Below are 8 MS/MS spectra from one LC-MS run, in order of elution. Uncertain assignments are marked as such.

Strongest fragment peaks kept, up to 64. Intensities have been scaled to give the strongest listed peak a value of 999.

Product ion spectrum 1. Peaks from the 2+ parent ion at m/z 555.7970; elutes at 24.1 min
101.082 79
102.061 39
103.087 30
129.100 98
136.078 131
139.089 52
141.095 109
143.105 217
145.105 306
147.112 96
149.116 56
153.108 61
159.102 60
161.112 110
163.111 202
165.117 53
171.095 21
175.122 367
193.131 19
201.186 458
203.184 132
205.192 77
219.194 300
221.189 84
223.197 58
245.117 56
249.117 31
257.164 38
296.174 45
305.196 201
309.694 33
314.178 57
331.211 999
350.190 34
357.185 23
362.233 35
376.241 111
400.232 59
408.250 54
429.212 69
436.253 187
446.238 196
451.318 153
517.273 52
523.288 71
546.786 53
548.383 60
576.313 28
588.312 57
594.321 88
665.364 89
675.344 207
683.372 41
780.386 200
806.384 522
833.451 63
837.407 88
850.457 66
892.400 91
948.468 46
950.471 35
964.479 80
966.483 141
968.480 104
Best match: (itraq8)-MSAAN(deam)GVR - 0.99
Peak annotations:
101.082 79 n/a
102.061 39 n/a
103.087 30 n/a
129.100 98 n/a
136.078 131 n/a
139.089 52 n/a
141.095 109 n/a
143.105 217 n/a
145.105 306 n/a
147.112 96 n/a
149.116 56 n/a
153.108 61 n/a
159.102 60 n/a
161.112 110 n/a
163.111 202 n/a
165.117 53 n/a
171.095 21 n/a
175.122 367 y1
193.131 19 n/a
201.186 458 n/a
203.184 132 n/a
205.192 77 n/a
219.194 300 n/a
221.189 84 n/a
223.197 58 n/a
245.117 56 n/a
249.117 31 n/a
257.164 38 y2-NH3
296.174 45 n/a
305.196 201 n/a
309.694 33 n/a
314.178 57 y3-NH3
331.211 999 y3
350.190 34 n/a
357.185 23 n/a
362.233 35 n/a
376.241 111 n/a
400.232 59 n/a
408.250 54 a1
429.212 69 y4-NH3
436.253 187 b1
446.238 196 y4
451.318 153 n/a
517.273 52 y5
523.288 71 b2
546.786 53 precursor-H2O^2
548.383 60 n/a
576.313 28 b3-H2O
588.312 57 y6
594.321 88 b3
665.364 89 b4
675.344 207 y7
683.372 41 n/a
780.386 200 b5
806.384 522 n/a
833.451 63 n/a
837.407 88 b6
850.457 66 n/a
892.400 91 n/a
948.468 46 n/a
950.471 35 n/a
964.479 80 n/a
966.483 141 n/a
968.480 104 n/a

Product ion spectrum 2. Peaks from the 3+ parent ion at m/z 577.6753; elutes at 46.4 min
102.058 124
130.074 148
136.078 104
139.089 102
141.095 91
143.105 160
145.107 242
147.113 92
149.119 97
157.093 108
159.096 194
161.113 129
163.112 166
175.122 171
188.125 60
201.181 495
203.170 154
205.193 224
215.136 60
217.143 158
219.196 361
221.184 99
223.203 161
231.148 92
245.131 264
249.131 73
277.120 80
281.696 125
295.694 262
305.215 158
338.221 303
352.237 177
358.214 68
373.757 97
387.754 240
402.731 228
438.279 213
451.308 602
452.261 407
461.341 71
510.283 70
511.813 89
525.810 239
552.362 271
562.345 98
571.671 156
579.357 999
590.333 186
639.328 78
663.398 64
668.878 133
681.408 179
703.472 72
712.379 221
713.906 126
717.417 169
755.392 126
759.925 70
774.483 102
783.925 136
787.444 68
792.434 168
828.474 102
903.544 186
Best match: K(itraq8)EIVEFETK(itraq8) - 0.45 / (itraq8)-KEIVEFETK(itraq8) - 0.35
Peak annotations (first sequence):
102.058 124 n/a
130.074 148 n/a
136.078 104 n/a
139.089 102 n/a
141.095 91 n/a
143.105 160 n/a
145.107 242 n/a
147.113 92 n/a
149.119 97 n/a
157.093 108 n/a
159.096 194 n/a
161.113 129 n/a
163.112 166 n/a
175.122 171 n/a
188.125 60 n/a
201.181 495 n/a
203.170 154 n/a
205.193 224 n/a
215.136 60 n/a
217.143 158 n/a
219.196 361 n/a
221.184 99 n/a
223.203 161 n/a
231.148 92 n/a
245.131 264 n/a
249.131 73 n/a
277.120 80 n/a
281.696 125 n/a
295.694 262 n/a
305.215 158 n/a
338.221 303 b3^2
352.237 177 n/a
358.214 68 n/a
373.757 97 n/a
387.754 240 b4^2
402.731 228 n/a
438.279 213 n/a
451.308 602 n/a
452.261 407 n/a
461.341 71 n/a
510.283 70 n/a
511.813 89 n/a
525.810 239 b6^2
552.362 271 y2
562.345 98 b2
571.671 156 precursor-H2O^3
579.357 999 n/a
590.333 186 b7^2
639.328 78 n/a
663.398 64 y3-H2O
668.878 133 n/a
681.408 179 y3
703.472 72 n/a
712.379 221 n/a
713.906 126 n/a
717.417 169 n/a
755.392 126 n/a
759.925 70 n/a
774.483 102 n/a
783.925 136 n/a
787.444 68 n/a
792.434 168 n/a
828.474 102 y4
903.544 186 b5

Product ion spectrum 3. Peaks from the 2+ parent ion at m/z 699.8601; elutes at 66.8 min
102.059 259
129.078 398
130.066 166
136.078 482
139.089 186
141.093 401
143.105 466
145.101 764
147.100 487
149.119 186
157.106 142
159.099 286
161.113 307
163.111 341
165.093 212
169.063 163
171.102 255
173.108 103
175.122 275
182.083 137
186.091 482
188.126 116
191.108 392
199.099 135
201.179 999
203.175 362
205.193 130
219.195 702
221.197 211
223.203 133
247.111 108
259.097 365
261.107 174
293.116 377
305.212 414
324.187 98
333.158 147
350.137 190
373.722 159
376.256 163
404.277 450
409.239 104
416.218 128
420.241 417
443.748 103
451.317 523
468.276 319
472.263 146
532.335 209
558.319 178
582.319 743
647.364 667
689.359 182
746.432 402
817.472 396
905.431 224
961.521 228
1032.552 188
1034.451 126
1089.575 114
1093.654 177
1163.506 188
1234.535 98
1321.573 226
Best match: (itraq8)-VQDVASGAGQY - 0.99
Peak annotations:
102.059 259 n/a
129.078 398 n/a
130.066 166 n/a
136.078 482 Imm-Y
139.089 186 n/a
141.093 401 n/a
143.105 466 n/a
145.101 764 n/a
147.100 487 n/a
149.119 186 n/a
157.106 142 n/a
159.099 286 n/a
161.113 307 n/a
163.111 341 n/a
165.093 212 n/a
169.063 163 n/a
171.102 255 n/a
173.108 103 n/a
175.122 275 n/a
182.083 137 y1
186.091 482 n/a
188.126 116 n/a
191.108 392 n/a
199.099 135 n/a
201.179 999 n/a
203.175 362 n/a
205.193 130 n/a
219.195 702 n/a
221.197 211 n/a
223.203 133 n/a
247.111 108 n/a
259.097 365 n/a
261.107 174 n/a
293.116 377 y2-NH3
305.212 414 tag ion
324.187 98 n/a
333.158 147 n/a
350.137 190 y3-NH3
373.722 159 n/a
376.256 163 n/a
404.277 450 b1
409.239 104 n/a
416.218 128 n/a
420.241 417 n/a
443.748 103 n/a
451.317 523 n/a
468.276 319 n/a
472.263 146 n/a
532.335 209 b2
558.319 178 n/a
582.319 743 n/a
647.364 667 b3
689.359 182 n/a
746.432 402 b4
817.472 396 b5
905.431 224 n/a
961.521 228 b7
1032.552 188 b8
1034.451 126 n/a
1089.575 114 b9
1093.654 177 n/a
1163.506 188 n/a
1234.535 98 n/a
1321.573 226 n/a

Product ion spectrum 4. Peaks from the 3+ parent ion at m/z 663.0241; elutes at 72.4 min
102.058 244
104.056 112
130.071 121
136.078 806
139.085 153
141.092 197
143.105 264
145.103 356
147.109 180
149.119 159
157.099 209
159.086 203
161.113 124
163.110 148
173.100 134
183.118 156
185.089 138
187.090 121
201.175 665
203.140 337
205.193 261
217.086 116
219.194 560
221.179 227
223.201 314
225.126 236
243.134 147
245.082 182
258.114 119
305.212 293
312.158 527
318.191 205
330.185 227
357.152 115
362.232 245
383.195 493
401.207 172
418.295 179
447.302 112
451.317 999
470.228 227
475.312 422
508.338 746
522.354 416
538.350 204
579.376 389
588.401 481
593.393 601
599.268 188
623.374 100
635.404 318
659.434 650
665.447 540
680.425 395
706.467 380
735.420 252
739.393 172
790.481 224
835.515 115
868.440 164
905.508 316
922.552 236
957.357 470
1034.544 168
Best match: (itraq8)-GILAMDESN(deam)ATAGK(itraq8) - 0.90 / (itraq8)-GILAMDESNATAGK(itraq8) as its M+1 isotope - 0.05
Peak annotations (first sequence):
102.058 244 n/a
104.056 112 n/a
130.071 121 n/a
136.078 806 n/a
139.085 153 n/a
141.092 197 n/a
143.105 264 n/a
145.103 356 n/a
147.109 180 n/a
149.119 159 n/a
157.099 209 n/a
159.086 203 n/a
161.113 124 n/a
163.110 148 n/a
173.100 134 n/a
183.118 156 n/a
185.089 138 n/a
187.090 121 n/a
201.175 665 n/a
203.140 337 n/a
205.193 261 n/a
217.086 116 n/a
219.194 560 n/a
221.179 227 n/a
223.201 314 n/a
225.126 236 n/a
243.134 147 n/a
245.082 182 n/a
258.114 119 n/a
305.212 293 tag ion
312.158 527 n/a
318.191 205 n/a
330.185 227 n/a
357.152 115 n/a
362.232 245 b1
383.195 493 n/a
401.207 172 n/a
418.295 179 n/a
447.302 112 n/a
451.317 999 y1
470.228 227 n/a
475.312 422 b2
508.338 746 y2
522.354 416 n/a
538.350 204 n/a
579.376 389 y3
588.401 481 b3
593.393 601 n/a
599.268 188 n/a
623.374 100 n/a
635.404 318 n/a
659.434 650 b4
665.447 540 n/a
680.425 395 y4
706.467 380 n/a
735.420 252 n/a
739.393 172 n/a
790.481 224 b5
835.515 115 n/a
868.440 164 n/a
905.508 316 b6
922.552 236 n/a
957.357 470 n/a
1034.544 168 b7

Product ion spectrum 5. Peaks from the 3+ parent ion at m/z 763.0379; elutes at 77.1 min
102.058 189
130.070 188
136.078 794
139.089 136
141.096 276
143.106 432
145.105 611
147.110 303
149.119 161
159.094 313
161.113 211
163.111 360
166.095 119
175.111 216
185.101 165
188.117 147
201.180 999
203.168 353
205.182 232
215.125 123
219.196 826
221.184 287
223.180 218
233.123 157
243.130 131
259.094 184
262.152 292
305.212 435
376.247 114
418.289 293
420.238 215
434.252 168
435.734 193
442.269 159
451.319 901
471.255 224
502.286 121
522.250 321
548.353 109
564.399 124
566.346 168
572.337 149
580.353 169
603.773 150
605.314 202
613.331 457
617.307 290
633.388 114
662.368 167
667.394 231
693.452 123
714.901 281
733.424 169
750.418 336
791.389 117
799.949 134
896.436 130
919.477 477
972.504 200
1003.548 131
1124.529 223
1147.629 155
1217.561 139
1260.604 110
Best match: (itraq8)-NGEWEFGYNAM(ox)TDK(itraq8) as its M+1 isotope - 0.70
Peak annotations:
102.058 189 n/a
130.070 188 n/a
136.078 794 Imm-Y
139.089 136 n/a
141.096 276 n/a
143.106 432 n/a
145.105 611 n/a
147.110 303 n/a
149.119 161 n/a
159.094 313 Imm-W
161.113 211 n/a
163.111 360 n/a
166.095 119 n/a
175.111 216 n/a
185.101 165 n/a
188.117 147 n/a
201.180 999 n/a
203.168 353 n/a
205.182 232 n/a
215.125 123 n/a
219.196 826 n/a
221.184 287 n/a
223.180 218 n/a
233.123 157 n/a
243.130 131 n/a
259.094 184 n/a
262.152 292 n/a
305.212 435 tag ion
376.247 114 n/a
418.289 293 n/a
420.238 215 n/a
434.252 168 n/a
435.734 193 n/a
442.269 159 n/a
451.319 901 y1
471.255 224 n/a
502.286 121 n/a
522.250 321 n/a
548.353 109 n/a
564.399 124 n/a
566.346 168 y2
572.337 149 n/a
580.353 169 n/a
603.773 150 n/a
605.314 202 b3
613.331 457 n/a
617.307 290 n/a
633.388 114 n/a
662.368 167 n/a
667.394 231 y3
693.452 123 n/a
714.901 281 n/a
733.424 169 n/a
750.418 336 n/a
791.389 117 b4
799.949 134 n/a
896.436 130 n/a
919.477 477 n/a
972.504 200 n/a
1003.548 131 n/a
1124.529 223 b7
1147.629 155 n/a
1217.561 139 n/a
1260.604 110 n/a

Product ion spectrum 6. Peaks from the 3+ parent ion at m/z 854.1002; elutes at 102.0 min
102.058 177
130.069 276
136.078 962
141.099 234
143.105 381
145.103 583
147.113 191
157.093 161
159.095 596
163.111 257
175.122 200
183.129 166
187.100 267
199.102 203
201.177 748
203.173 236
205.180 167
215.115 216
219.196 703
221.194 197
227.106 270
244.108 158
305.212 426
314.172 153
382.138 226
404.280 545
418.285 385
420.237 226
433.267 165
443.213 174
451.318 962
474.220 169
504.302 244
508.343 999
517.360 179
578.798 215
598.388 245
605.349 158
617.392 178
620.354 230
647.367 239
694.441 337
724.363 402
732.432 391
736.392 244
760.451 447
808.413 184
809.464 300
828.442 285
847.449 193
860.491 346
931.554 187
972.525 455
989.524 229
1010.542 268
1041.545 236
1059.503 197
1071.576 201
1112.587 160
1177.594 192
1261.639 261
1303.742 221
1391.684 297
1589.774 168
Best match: (itraq8)-GAALDQETGNWANVDDFK(itraq8) as its M+1 isotope - 0.98
Peak annotations:
102.058 177 n/a
130.069 276 n/a
136.078 962 n/a
141.099 234 n/a
143.105 381 n/a
145.103 583 n/a
147.113 191 n/a
157.093 161 n/a
159.095 596 n/a
163.111 257 n/a
175.122 200 n/a
183.129 166 n/a
187.100 267 n/a
199.102 203 n/a
201.177 748 n/a
203.173 236 n/a
205.180 167 n/a
215.115 216 n/a
219.196 703 n/a
221.194 197 n/a
227.106 270 n/a
244.108 158 n/a
305.212 426 tag ion
314.172 153 n/a
382.138 226 n/a
404.280 545 n/a
418.285 385 n/a
420.237 226 n/a
433.267 165 b2
443.213 174 n/a
451.318 962 y1
474.220 169 n/a
504.302 244 b3
508.343 999 n/a
517.360 179 n/a
578.798 215 n/a
598.388 245 y2
605.349 158 n/a
617.392 178 b4
620.354 230 n/a
647.367 239 n/a
694.441 337 n/a
724.363 402 n/a
732.432 391 b5
736.392 244 n/a
760.451 447 n/a
808.413 184 n/a
809.464 300 n/a
828.442 285 y4
847.449 193 n/a
860.491 346 b6
931.554 187 n/a
972.525 455 n/a
989.524 229 b7
1010.542 268 n/a
1041.545 236 y6
1059.503 197 n/a
1071.576 201 n/a
1112.587 160 y7
1177.594 192 n/a
1261.639 261 b10
1303.742 221 n/a
1391.684 297 n/a
1589.774 168 n/a

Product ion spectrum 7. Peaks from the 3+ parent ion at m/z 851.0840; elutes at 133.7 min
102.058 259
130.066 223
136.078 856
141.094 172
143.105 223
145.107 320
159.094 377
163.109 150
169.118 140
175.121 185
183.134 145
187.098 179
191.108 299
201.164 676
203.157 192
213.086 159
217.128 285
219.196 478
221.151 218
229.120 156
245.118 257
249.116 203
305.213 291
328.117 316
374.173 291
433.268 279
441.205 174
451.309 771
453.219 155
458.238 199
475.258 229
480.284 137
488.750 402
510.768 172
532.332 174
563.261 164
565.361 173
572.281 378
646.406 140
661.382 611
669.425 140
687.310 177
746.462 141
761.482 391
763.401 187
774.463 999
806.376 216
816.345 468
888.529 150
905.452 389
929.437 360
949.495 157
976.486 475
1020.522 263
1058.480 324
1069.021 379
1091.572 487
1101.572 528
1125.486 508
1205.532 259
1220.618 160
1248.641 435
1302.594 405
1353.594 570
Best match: (itraq8)-QVEIPDDFPFEIEDNPGER as its M+1 isotope - 0.99
Peak annotations:
102.058 259 n/a
130.066 223 n/a
136.078 856 n/a
141.094 172 n/a
143.105 223 n/a
145.107 320 n/a
159.094 377 n/a
163.109 150 n/a
169.118 140 n/a
175.121 185 y1
183.134 145 n/a
187.098 179 n/a
191.108 299 n/a
201.164 676 n/a
203.157 192 n/a
213.086 159 n/a
217.128 285 n/a
219.196 478 n/a
221.151 218 n/a
229.120 156 n/a
245.118 257 n/a
249.116 203 n/a
305.213 291 tag ion
328.117 316 int. PDD
374.173 291 int. PFE
433.268 279 b1
441.205 174 y4-NH3
451.309 771 n/a
453.219 155 n/a
458.238 199 y4
475.258 229 n/a
480.284 137 n/a
488.750 402 n/a
510.768 172 n/a
532.332 174 b2
563.261 164 n/a
565.361 173 n/a
572.281 378 y5
646.406 140 n/a
661.382 611 b3
669.425 140 n/a
687.310 177 y6
746.462 141 n/a
761.482 391 n/a
763.401 187 n/a
774.463 999 b4
806.376 216 n/a
816.345 468 y7
888.529 150 n/a
905.452 389 n/a
929.437 360 y8
949.495 157 n/a
976.486 475 n/a
1020.522 263 n/a
1058.480 324 y9
1069.021 379 n/a
1091.572 487 n/a
1101.572 528 b7
1125.486 508 n/a
1205.532 259 y10
1220.618 160 n/a
1248.641 435 b8
1302.594 405 y11
1353.594 570 n/a

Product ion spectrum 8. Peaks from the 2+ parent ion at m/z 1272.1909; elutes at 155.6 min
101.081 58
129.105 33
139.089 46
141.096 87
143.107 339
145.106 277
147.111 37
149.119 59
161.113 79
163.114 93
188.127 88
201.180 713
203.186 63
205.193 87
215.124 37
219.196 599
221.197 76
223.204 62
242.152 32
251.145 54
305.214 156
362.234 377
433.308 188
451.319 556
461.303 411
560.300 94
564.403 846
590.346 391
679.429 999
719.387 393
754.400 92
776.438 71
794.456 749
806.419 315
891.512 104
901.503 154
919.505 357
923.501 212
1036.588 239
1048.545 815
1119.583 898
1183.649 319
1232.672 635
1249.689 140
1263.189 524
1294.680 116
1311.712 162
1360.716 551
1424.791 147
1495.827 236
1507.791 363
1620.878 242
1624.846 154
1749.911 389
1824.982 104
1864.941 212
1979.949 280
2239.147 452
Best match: (itraq8)-GVEESLEALQFLEN(deam)DLK(itraq8) - 0.99
Peak annotations:
101.081 58 n/a
129.105 33 n/a
139.089 46 n/a
141.096 87 n/a
143.107 339 n/a
145.106 277 n/a
147.111 37 n/a
149.119 59 n/a
161.113 79 n/a
163.114 93 n/a
188.127 88 n/a
201.180 713 n/a
203.186 63 n/a
205.193 87 n/a
215.124 37 n/a
219.196 599 n/a
221.197 76 n/a
223.204 62 n/a
242.152 32 n/a
251.145 54 n/a
305.214 156 tag ion
362.234 377 b1
433.308 188 a2
451.319 556 y1
461.303 411 b2
560.300 94 n/a
564.403 846 y2
590.346 391 b3
679.429 999 y3
719.387 393 b4
754.400 92 n/a
776.438 71 y4-H2O
794.456 749 y4
806.419 315 b5
891.512 104 a6
901.503 154 b6-H2O
919.505 357 b6
923.501 212 y5
1036.588 239 y6
1048.545 815 b7
1119.583 898 b8
1183.649 319 y7
1232.672 635 b9
1249.689 140 n/a
1263.189 524 precursor-H2O^2
1294.680 116 y8-NH3
1311.712 162 y8
1360.716 551 b10
1424.791 147 y9
1495.827 236 y10
1507.791 363 b11
1620.878 242 b12
1624.846 154 n/a
1749.911 389 b13
1824.982 104 y13
1864.941 212 b14
1979.949 280 b15
2239.147 452 n/a

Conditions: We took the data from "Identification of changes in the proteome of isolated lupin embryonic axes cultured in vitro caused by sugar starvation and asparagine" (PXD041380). Species listed for the study: Lupinus albus and Lupinus mutabilis. Peptides were generated by digestion with trypsin. The peptides were measured on Q Exactive.